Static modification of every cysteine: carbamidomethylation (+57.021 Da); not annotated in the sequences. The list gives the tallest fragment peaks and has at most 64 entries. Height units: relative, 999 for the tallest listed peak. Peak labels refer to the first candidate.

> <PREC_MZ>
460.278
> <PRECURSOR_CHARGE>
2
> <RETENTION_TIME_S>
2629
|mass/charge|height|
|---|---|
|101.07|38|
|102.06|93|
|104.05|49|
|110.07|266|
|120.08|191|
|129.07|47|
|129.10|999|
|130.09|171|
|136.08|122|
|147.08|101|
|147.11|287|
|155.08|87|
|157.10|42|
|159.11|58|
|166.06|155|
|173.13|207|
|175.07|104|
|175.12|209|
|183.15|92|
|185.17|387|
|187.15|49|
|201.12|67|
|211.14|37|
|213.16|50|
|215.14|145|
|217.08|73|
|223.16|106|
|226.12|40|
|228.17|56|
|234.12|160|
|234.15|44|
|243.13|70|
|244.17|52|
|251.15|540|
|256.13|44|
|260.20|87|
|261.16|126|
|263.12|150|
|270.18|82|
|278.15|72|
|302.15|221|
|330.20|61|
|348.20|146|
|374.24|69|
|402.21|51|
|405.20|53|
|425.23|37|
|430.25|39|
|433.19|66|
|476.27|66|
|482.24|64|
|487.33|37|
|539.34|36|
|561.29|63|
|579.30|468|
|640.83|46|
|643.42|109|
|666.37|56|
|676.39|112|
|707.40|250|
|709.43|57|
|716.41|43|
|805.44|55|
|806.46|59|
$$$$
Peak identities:
mz,ion
147.11,y_1
278.15,y_2
425.23,y_3
482.24,y_4
579.30,y_5
707.40,y_6
806.46,y_7
213.16,b_2
129.10,y_1-H2O
130.09,y_1-NH3
211.14,b_4-NH3 2+
185.17,a_2
302.15,internal PGF
430.25,internal KPGF
433.19,internal PGFM
104.05,Imm-M
120.08,Imm-F
Matches:
#1 LVKPGFMK [confident]
Calculated mass: 918.5361 Da | Cleavages seen: 7 of 7 | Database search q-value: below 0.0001 | Source protein: Mitochondrial 54S ribosomal protein MRPL50 (CAALFM_C207030CA, A0A1D8PHU0) | Neutral mass: 918.541 Da | Order not shown by the fragments: none

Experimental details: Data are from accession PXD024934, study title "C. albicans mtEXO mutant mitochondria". The analysed material came from Candida albicans. Recorded for this sample: material: isolated mitochondria; extract: FASP trypsin digest. The proteins underwent trypsin digestion. Instrument: LTQ Orbitrap Elite (fragmentation by HCD).